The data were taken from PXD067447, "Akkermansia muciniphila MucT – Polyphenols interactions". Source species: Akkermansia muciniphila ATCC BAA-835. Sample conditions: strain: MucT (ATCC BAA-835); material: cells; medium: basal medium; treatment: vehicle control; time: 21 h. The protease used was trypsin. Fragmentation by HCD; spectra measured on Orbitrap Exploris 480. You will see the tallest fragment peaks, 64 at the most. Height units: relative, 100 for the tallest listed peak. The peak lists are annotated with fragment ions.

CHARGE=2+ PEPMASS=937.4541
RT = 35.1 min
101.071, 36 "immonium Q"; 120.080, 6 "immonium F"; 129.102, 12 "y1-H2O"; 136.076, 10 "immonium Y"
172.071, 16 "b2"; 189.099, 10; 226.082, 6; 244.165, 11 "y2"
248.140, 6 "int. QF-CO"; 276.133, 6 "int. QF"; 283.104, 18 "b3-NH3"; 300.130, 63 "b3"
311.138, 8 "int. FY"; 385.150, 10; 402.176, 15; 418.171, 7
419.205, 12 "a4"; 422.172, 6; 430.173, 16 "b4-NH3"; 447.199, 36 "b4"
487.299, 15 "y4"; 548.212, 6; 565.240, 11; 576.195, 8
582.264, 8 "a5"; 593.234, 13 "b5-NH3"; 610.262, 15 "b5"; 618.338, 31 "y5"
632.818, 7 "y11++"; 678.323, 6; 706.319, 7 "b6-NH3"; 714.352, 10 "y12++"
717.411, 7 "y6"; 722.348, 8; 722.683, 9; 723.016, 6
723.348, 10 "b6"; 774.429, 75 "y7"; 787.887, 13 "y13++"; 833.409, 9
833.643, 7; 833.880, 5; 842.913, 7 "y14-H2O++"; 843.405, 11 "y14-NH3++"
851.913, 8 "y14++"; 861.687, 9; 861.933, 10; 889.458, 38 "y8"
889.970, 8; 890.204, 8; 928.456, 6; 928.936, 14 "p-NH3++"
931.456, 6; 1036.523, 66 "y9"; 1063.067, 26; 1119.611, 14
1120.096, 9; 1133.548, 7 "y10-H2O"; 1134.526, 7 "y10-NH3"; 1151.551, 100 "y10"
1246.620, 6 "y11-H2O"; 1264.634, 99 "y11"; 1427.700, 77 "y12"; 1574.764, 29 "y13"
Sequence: GNQFYLDFDGVMSRPK (confidence 0.99)
Modified residues: none; Elemental formula: C84H124N22O25S; Precursor mass error: +5.7 ppm; Cleavages seen: 12 of 15; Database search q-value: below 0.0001; From protein: Glycoside hydrolase family 2 sugar binding (Amuc_0290, B2UMS6); Protein positions: 257-272; Neutral mass: 1872.894 Da